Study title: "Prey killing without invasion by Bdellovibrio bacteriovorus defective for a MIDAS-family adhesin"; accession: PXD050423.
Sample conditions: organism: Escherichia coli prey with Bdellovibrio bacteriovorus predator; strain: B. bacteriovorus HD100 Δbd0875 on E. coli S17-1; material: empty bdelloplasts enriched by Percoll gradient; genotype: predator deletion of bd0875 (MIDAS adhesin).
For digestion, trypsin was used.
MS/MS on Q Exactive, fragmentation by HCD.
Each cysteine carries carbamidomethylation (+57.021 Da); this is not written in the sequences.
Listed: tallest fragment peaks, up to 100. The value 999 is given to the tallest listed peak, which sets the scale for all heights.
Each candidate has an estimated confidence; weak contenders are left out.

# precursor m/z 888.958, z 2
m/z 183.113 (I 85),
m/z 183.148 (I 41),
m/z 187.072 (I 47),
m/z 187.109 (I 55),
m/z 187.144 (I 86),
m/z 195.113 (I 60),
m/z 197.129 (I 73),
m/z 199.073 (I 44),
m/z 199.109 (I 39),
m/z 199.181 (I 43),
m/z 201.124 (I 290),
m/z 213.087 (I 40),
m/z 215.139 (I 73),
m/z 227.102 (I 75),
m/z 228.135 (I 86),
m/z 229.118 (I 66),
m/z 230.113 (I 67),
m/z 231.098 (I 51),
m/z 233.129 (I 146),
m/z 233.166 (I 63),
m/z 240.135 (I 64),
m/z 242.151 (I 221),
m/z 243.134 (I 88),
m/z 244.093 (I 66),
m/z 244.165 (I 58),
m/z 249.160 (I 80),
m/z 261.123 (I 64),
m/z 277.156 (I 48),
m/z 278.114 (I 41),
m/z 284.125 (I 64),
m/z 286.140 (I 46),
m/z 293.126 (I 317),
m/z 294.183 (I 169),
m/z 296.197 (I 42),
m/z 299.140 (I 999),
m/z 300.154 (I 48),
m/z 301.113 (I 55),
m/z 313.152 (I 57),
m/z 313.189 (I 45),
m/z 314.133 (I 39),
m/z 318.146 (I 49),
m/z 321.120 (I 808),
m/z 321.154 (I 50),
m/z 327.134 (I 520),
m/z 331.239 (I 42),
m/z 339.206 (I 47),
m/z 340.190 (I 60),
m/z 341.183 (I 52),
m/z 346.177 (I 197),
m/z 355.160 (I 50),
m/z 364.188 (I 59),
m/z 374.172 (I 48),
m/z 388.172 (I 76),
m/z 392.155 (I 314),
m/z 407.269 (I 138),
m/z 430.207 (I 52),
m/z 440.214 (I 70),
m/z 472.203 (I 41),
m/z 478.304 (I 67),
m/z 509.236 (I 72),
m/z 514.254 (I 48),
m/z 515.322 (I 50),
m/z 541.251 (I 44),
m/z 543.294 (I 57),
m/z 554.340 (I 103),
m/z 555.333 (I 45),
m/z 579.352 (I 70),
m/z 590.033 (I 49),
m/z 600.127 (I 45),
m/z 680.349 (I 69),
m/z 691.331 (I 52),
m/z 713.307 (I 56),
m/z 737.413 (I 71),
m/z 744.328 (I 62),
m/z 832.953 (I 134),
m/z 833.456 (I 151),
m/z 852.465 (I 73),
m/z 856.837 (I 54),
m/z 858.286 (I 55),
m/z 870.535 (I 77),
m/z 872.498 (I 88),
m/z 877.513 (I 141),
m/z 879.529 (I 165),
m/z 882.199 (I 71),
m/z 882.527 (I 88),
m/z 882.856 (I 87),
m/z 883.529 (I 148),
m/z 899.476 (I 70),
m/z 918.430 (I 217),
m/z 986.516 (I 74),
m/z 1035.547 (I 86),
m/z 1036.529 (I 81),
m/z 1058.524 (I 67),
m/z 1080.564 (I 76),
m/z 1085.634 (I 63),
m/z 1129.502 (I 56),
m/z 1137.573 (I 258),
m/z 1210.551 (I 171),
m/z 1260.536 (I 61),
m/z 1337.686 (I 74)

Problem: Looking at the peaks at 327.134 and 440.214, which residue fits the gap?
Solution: The gap comes to 113.080. The residue that fits is leucine or isoleucine (L/I), residue mass 113.084.

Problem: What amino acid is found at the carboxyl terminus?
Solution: Lysine, i.e. K.

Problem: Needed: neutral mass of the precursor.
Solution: 1775.901 Da, which is the difference m/z − 1.00728 multiplied by 2.

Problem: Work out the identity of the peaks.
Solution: y2 (294.183), y3 (407.269), y4 (478.304), y5 (579.352), y7 (737.413), y10 (1080.564), y11 (1137.573), y13 (1337.686), b2 (327.134), b3 (440.214), y2-NH3 (277.156), b4-H2O (509.236), a2 (299.140), int(LGD) (286.140), int(YLS-H2O) (346.177), int(YLS) (364.188)

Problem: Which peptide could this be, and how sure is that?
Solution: YYLSLGDLDSATALFK 99%

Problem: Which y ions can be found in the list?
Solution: y2, y3, y4, y5, y7, y10, y11 and y13.

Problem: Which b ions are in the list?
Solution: b2 and b3.